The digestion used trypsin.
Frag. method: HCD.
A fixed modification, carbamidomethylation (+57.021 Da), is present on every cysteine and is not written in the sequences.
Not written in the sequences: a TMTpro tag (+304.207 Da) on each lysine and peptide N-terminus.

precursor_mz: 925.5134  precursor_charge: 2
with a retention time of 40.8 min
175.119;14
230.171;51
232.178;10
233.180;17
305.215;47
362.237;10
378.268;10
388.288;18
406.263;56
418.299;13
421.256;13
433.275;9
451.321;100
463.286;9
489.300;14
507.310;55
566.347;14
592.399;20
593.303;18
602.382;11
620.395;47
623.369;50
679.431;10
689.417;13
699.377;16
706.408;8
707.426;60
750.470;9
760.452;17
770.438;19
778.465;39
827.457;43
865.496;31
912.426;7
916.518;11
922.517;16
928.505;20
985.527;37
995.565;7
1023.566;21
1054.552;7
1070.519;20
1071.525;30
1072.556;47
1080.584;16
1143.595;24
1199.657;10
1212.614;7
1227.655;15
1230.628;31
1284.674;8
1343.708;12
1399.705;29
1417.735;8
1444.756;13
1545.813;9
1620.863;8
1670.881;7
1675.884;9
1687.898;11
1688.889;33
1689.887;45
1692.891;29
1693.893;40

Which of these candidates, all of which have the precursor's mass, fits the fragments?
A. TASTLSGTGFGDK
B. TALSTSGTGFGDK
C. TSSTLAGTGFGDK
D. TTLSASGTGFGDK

It is D, TTLSASGTGFGDK.

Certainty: 0.99
Identified fragments:
intact tag 305.215
a1 378.268
b1 406.263
y1 451.321
b2-H2O 489.300
b2 507.310
y2 566.347
a3 592.399
b3-H2O 602.382
b3 620.395
y3 623.369
a4 679.431
b4-H2O 689.417
b4 707.426
a5 750.470
b5-H2O 760.452
y4 770.438
b5 778.465
y5 827.457
b6 865.496
b7 922.517
y6 928.505
y7 985.527
a8 995.565
b8 1023.566
y8-H2O 1054.552
y8 1072.556
b9 1080.584
y9 1143.595
a10 1199.657
y10-H2O 1212.614
b10 1227.655
y10 1230.628
b11 1284.674
y11 1343.708
b12 1399.705
y12 1444.756